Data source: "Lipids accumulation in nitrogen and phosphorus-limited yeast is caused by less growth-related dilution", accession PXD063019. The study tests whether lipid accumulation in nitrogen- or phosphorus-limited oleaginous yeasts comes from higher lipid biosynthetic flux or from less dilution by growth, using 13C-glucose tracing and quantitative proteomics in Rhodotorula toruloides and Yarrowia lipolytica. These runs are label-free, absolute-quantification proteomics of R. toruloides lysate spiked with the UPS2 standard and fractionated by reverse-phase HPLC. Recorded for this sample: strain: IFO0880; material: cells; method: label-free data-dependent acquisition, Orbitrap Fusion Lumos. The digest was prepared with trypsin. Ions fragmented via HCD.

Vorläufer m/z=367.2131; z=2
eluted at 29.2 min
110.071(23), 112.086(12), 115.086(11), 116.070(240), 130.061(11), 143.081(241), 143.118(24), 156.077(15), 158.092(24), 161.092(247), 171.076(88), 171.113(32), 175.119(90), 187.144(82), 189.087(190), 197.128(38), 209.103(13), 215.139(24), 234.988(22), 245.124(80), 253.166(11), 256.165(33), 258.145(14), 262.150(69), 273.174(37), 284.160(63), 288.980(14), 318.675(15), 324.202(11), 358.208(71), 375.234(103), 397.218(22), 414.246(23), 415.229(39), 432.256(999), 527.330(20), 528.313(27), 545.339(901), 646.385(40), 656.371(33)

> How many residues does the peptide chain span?
7 residues.

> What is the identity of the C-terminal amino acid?
Arginine [R].

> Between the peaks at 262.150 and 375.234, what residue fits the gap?
Here the gap is 113.084, a match for leucine or isoleucine (L/I) with its residue mass of 113.084.

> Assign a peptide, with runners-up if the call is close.
1) STLGLSR (confidence 99%)

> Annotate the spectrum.
175.119 -> y_1; 262.150 -> y_2; 375.234 -> y_3; 432.256 -> y_4; 545.339 -> y_5; 273.174 -> y_5++; 646.385 -> y_6; 189.087 -> b_2; 158.092 -> y_1-NH3; 245.124 -> y_2-NH3; 414.246 -> y_4-H2O; 415.229 -> y_4-NH3; 527.330 -> y_5-H2O; 528.313 -> y_5-NH3; 171.076 -> b_2-H2O; 284.160 -> b_3-H2O; 161.092 -> a_2; 358.208 -> prec-H2O++; 143.118 -> LG-CO internal; 171.113 -> LG internal; 187.144 -> TL-CO internal; 197.128 -> TL-H2O internal; 215.139 -> TL internal; 258.145 -> GLS internal; 112.086 -> R-NH3 immonium

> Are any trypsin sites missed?
There are none.

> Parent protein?
Peroxisomal biogenesis factor 11 (Rt10032_c05g2463, A0A511KEU1, Rhodotorula toruloides), residues 83 to 89 (shared; other genes: 2).